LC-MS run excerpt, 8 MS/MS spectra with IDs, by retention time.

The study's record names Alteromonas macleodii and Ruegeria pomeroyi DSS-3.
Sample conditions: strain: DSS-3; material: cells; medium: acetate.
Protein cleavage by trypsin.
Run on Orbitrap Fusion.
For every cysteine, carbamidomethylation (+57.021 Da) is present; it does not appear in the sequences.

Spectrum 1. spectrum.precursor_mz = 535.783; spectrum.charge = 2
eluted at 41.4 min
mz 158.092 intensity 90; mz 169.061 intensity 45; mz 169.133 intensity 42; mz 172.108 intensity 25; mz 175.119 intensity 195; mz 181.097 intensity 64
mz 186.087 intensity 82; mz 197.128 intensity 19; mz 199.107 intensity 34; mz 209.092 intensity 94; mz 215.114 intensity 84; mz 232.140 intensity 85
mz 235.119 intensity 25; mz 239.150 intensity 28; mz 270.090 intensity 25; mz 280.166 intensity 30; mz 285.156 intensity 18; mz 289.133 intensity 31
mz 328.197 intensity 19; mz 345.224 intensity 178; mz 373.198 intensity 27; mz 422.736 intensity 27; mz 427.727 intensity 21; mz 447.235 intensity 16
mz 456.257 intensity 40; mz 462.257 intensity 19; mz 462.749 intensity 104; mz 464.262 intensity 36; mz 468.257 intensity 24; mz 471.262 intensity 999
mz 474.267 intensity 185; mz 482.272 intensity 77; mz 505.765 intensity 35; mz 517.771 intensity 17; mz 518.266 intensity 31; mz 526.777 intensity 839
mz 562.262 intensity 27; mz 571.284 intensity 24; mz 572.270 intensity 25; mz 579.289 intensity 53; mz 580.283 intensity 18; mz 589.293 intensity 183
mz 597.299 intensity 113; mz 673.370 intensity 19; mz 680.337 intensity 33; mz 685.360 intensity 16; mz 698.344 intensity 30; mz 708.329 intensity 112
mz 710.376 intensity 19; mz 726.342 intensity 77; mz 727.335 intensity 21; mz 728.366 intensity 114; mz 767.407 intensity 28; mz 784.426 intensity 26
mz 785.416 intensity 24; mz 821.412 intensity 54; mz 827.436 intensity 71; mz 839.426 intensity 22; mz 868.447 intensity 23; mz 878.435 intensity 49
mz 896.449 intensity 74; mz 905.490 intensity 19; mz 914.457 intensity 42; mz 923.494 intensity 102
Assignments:
175.119 y1 +R
232.140 y2 +G
345.224 y3 +L
474.267 y4 +E
589.293 y5 +D
373.198 y6++ +R
422.736 y7++ +V
471.262 y8++ +P
482.272 b4
597.299 b5 +D
726.342 b6 +E
839.426 b7 +L
896.449 b8 +G
158.092 y1-NH3
215.114 y2-NH3
328.197 y3-NH3
456.257 y4-H2O
571.284 y5-H2O
572.270 y5-NH3
728.366 y6-NH3
827.436 y7-NH3
462.257 y8-H2O++
462.749 y8-NH3++
209.092 b2-H2O
464.262 b4-H2O
579.289 b5-H2O
708.329 b6-H2O
821.412 b7-H2O
878.435 b8-H2O
199.107 a2
698.344 a6
868.447 a8
526.777 prec-H2O++
169.133 internal PV-CO
197.128 internal PV
468.257 internal PVRD
Rank 1: EPVRDELGR (0.99)
Elemental formula: C44H75N15O16
Taxon: Ruegeria pomeroyi

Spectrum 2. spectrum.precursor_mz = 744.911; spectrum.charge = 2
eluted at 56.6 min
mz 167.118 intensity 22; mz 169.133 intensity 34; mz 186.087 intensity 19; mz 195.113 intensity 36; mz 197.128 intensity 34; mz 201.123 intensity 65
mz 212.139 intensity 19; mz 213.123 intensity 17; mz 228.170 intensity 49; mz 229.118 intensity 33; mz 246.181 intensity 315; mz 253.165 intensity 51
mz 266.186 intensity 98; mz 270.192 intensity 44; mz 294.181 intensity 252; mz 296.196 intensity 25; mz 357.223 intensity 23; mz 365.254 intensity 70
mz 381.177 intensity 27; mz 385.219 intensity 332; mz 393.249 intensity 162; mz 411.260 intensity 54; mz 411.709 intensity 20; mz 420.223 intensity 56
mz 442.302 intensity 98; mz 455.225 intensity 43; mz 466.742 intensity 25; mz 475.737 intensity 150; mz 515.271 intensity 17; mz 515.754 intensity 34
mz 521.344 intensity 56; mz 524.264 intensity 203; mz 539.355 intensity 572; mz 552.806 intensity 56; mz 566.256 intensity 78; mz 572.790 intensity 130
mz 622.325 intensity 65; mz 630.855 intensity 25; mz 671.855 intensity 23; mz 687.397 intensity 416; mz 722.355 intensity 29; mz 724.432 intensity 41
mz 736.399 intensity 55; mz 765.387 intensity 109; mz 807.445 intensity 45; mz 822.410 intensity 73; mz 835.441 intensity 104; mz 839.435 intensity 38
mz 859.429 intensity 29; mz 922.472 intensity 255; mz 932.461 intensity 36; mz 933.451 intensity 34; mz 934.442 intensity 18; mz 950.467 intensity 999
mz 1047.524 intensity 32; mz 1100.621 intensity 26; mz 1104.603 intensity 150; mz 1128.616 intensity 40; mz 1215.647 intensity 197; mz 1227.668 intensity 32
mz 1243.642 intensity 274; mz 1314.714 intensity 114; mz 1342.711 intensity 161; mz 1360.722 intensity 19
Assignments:
246.181 y2 +VK
442.302 y4 +PV
539.355 y5 +P
724.432 y7 +GQ
1104.603 y11
552.806 y11++
630.855 y12++ +R
687.397 y13++ +L
229.118 b2 +DL
385.219 b3 +R
765.387 b7
822.410 b8 +G
411.709 b8++
950.467 b9 +Q
475.737 b9++
1047.524 b10 +P
524.264 b10++
572.790 b11++ +P
1243.642 b12 +V
622.325 b12++
1342.711 b13 +V
671.855 b13++
228.170 y2-H2O
932.461 b9-H2O
515.754 b10-NH3++
201.123 a2
357.223 a3
922.472 a9
1215.647 a12
1314.714 a13
736.399 prec-NH3++
167.118 internal PP-CO
169.133 internal PV-CO
186.087 internal GQ
195.113 internal PP
197.128 internal PV
270.192 internal LR
294.181 internal PPV
296.196 internal PVV
381.177 internal PGPE
393.249 internal PPVV
566.256 internal PGPEGQ
Rank 1: DLRPGPEGQPPVVK (0.99)
Elemental formula: C66H109N19O20
Taxon: Ruegeria pomeroyi

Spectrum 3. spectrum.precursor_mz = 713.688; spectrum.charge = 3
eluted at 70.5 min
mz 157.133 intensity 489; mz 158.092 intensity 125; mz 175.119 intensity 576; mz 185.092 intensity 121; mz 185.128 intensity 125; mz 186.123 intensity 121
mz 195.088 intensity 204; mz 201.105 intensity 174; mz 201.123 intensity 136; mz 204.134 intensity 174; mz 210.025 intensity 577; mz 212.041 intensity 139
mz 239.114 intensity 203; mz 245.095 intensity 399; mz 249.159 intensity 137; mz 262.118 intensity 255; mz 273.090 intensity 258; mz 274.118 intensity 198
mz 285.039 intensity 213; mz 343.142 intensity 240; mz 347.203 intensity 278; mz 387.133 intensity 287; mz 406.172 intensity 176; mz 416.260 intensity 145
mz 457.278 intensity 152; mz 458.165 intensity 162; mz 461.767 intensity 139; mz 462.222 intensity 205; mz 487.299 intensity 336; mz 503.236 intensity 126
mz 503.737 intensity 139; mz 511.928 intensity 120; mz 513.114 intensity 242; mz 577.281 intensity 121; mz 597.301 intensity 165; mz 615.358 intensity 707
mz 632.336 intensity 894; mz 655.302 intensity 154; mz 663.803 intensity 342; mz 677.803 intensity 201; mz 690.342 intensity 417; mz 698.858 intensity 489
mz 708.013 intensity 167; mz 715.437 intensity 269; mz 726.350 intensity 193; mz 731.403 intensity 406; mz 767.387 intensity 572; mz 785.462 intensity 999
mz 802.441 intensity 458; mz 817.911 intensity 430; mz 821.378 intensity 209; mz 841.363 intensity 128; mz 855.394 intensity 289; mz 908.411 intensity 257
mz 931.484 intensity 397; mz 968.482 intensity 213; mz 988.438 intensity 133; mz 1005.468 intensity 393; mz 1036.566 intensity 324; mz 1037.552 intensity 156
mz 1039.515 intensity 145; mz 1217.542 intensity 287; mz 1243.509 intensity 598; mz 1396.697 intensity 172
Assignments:
175.119 y1 +R
416.260 y4 +AVA
487.299 y5 +A
615.358 y6 +Q
785.462 y8 +AV
461.767 y9++ +H
1036.566 y11 +GG
1396.697 y15
698.858 y15++
767.387 y16++ +H
817.911 y17++ +T
406.172 b4
1217.542 b13
677.803 b14++ +H
158.092 y1-NH3
690.342 y15-NH3++
274.118 b3-H2O
708.013 prec-NH3+++
Rank 1: GSFNVTHGATMGGHAVQAAVAR (0.99)
Elemental formula: C90H143N31O28S
Taxon: Ruegeria pomeroyi

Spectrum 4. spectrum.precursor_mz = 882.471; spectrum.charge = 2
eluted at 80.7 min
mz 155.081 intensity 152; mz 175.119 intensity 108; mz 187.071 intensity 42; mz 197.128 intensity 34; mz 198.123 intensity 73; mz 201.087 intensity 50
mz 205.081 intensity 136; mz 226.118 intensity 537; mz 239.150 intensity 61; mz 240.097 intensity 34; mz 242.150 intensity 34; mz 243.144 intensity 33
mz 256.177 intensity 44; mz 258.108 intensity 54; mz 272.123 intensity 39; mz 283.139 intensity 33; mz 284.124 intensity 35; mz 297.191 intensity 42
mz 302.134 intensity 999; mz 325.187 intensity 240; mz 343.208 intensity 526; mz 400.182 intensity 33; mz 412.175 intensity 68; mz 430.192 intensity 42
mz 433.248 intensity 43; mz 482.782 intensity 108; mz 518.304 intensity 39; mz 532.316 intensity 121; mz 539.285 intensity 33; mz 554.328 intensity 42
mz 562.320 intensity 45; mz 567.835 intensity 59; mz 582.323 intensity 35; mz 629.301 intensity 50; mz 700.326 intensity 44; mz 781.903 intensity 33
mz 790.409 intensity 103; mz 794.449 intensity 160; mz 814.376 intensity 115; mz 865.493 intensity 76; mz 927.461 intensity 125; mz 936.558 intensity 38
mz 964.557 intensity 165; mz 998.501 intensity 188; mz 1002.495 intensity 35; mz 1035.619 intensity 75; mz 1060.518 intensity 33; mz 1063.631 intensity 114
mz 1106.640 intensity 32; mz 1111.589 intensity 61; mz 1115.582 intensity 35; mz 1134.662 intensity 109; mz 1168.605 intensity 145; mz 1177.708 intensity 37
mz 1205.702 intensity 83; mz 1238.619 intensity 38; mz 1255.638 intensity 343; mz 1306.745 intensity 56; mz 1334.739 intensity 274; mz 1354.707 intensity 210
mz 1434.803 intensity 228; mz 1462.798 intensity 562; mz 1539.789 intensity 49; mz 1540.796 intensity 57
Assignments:
175.119 y1 +R
343.208 y3 +PA
629.301 y6 +NGD
814.376 y8 +NA
927.461 y9 +L
998.501 y10 +A
1111.589 y11 +L
1168.605 y12 +G
1255.638 y13 +S
1354.707 y14 +V
790.409 y16++ +PQ
1238.619 y13-NH3
781.903 y16-NH3++
242.150 internal GLA
284.124 internal DPA
325.187 internal PQV
582.323 internal PQVSGL
Rank 1: LAPQVSGLALNANGDPAR (0.99)
Elemental formula: C75H126N24O25
Taxon: Ruegeria pomeroyi
Apparently also in the isolation window: VRPGVAVDAVVAAEQPGE, 2+, precursor 882.47. Ions: y2 205.081, b2 256.177, y3 302.134, y4 430.192, b8 794.449, b9 865.493, b10 964.557, b11 1063.631, b12 1134.662, b13 1205.702, b14 1334.739, b15 1462.798

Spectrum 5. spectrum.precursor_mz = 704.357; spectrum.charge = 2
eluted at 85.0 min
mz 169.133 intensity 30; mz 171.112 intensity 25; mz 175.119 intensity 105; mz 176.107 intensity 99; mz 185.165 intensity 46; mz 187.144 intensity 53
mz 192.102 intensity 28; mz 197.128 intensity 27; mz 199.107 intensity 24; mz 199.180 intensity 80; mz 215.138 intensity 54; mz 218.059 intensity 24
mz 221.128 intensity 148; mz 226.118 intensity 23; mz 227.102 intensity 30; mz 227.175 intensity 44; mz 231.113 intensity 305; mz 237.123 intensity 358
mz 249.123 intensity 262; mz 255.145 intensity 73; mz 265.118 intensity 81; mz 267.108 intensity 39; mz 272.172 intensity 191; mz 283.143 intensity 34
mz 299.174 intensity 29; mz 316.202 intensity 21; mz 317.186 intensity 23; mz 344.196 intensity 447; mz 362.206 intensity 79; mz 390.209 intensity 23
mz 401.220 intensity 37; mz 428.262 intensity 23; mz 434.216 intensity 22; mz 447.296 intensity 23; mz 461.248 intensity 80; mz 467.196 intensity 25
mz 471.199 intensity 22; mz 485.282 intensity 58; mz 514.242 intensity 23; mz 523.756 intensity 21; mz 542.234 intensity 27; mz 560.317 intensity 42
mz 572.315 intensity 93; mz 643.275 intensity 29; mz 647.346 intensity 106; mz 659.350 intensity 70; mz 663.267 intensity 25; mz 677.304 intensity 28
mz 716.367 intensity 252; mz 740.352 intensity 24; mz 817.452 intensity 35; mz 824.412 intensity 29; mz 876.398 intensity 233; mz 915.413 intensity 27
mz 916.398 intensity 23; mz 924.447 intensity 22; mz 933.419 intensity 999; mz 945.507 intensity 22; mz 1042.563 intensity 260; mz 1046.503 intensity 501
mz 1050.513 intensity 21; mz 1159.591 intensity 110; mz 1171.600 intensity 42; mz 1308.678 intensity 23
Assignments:
175.119 y1 +R
272.172 y2 +P
428.262 y4 +GV
485.282 y5 +G
572.315 y6 +S
659.350 y7 +S
716.367 y8 +G
876.398 y9 +C
933.419 y10 +G
1046.503 y11 +L
523.756 y11++
1159.591 y12 +I
249.123 b2 +FT
362.206 b3 +I
255.145 y2-NH3
915.413 y10-H2O
916.398 y10-NH3
231.113 b2-H2O
344.196 b3-H2O
221.128 a2
169.133 internal VP-CO
171.112 internal LG
187.144 internal TI-CO
197.128 internal VP
199.180 internal IL-CO
215.138 internal TI
218.059 internal GC
227.175 internal IL
Rank 1: FTILGCGSSGGVPR (0.99)
Elemental formula: C60H98N18O19S
Taxon: Ruegeria pomeroyi
Apparently also in the isolation window: TYYTAGFHEPGAGLSVATNR, 3+, precursor 704.67. Ions: b2 265.118, y3 390.209, y4 461.248, y5 560.317, y6 647.346, y8 817.452, y10 945.507, y11 1042.563, y12 1171.600

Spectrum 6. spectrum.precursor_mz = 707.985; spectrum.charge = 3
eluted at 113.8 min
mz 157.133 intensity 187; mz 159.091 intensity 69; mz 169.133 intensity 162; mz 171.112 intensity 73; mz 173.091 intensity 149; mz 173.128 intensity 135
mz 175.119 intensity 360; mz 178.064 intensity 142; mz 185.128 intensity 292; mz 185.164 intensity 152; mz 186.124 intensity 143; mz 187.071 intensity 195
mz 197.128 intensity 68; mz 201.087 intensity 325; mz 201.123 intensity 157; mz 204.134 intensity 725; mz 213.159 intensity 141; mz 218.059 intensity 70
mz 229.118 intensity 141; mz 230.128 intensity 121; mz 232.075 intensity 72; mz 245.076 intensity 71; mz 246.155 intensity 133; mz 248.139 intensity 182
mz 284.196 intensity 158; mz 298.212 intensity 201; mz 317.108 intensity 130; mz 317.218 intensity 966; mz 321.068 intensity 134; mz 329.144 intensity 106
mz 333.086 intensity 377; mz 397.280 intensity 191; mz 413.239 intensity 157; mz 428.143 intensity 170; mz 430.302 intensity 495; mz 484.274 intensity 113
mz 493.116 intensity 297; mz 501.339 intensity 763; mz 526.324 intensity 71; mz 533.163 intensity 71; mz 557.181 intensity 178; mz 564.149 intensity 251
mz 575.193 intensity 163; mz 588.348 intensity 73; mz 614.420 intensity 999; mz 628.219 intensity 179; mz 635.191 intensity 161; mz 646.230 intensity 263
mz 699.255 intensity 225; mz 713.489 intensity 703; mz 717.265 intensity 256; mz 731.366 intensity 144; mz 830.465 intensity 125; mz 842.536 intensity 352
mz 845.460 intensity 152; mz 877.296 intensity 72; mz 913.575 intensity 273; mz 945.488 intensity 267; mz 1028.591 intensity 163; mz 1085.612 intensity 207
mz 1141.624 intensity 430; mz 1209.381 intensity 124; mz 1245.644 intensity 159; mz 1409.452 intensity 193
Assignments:
204.134 y2 +GK
317.218 y3 +L
430.302 y4 +I
501.339 y5 +A
614.420 y6 +L
713.489 y7 +V
842.536 y8 +E
913.575 y9 +A
1028.591 y10 +D
1085.612 y11 +G
1245.644 y12 +C
317.108 b4
575.193 b6 +EE
646.230 b7 +A
717.265 b8 +A
877.296 b9 +C
1209.381 b12 +CGD
1409.452 b14 +AE
186.124 y2-H2O
428.143 b5-H2O
557.181 b6-H2O
628.219 b7-H2O
699.255 b8-H2O
157.133 internal LA-CO
171.112 internal LG
173.091 internal EA-CO
185.128 internal LA
185.164 internal VL-CO
187.071 internal DA
201.087 internal EA
201.123 internal EV-CO
213.159 internal VL
218.059 internal CG
229.118 internal EV
232.075 internal AC
245.076 internal DE
284.196 internal VLA
298.212 internal LAI
321.068 internal CC
333.086 internal CGD
397.280 internal VLAI
413.239 internal AEVL
493.116 internal CCGD
Rank 1: GSGDEEAACCGDAEVLAILGK (0.99)
Elemental formula: C85H140N24O35S2
Taxon: Ruegeria pomeroyi

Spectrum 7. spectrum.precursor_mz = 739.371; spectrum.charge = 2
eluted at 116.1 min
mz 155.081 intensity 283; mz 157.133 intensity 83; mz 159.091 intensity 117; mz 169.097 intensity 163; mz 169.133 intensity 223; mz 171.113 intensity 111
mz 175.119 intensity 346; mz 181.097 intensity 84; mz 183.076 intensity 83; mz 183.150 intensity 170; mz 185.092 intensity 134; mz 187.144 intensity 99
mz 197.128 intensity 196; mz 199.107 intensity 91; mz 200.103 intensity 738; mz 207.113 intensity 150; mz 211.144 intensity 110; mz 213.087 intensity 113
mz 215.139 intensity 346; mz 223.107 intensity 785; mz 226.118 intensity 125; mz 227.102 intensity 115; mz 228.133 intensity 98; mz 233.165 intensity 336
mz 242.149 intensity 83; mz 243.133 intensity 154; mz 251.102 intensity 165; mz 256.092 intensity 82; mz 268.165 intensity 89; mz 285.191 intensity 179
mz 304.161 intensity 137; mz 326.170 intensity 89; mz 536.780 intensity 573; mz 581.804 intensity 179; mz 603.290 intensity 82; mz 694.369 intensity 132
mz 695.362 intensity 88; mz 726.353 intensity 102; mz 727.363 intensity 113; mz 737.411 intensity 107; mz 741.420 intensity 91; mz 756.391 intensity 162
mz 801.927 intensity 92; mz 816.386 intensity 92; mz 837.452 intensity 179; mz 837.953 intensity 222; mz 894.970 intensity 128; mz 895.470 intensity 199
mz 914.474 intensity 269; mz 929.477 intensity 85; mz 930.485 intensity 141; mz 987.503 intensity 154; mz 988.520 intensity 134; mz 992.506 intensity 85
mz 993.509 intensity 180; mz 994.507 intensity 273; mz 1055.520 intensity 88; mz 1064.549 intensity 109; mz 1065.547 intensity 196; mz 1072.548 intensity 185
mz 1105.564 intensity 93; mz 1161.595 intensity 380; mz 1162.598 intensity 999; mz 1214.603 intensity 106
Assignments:
175.119 y1 +R
816.386 y6
929.477 y7 +I
251.102 b2 +SY
223.107 a2
Rank 1: SYLNAIYSDLYR (0.90)
Elemental formula: C68H100N16O21
Taxon: Ruegeria pomeroyi

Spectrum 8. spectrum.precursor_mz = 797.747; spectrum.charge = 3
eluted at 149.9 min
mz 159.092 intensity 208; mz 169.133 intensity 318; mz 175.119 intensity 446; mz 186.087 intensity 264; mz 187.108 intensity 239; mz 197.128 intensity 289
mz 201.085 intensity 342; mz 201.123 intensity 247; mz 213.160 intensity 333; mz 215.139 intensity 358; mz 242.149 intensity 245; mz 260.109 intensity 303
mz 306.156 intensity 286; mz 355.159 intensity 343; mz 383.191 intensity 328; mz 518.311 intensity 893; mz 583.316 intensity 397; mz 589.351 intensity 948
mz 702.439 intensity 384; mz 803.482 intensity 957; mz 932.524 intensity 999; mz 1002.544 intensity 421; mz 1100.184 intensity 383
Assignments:
175.119 y1 +R
306.156 y2 +M
518.311 y4 +VL
589.351 y5 +A
702.439 y6 +L
803.482 y7 +T
932.524 y8 +E
260.109 b3 +MGA
197.128 internal TI-H2O
201.085 internal AE
213.160 internal VL
215.139 internal TI
242.149 internal VAA
Rank 1: MGAAEGVAASTIGTELETLAVLMR (0.90)
Elemental formula: C101H175N27O35S2
Taxon: Ruegeria pomeroyi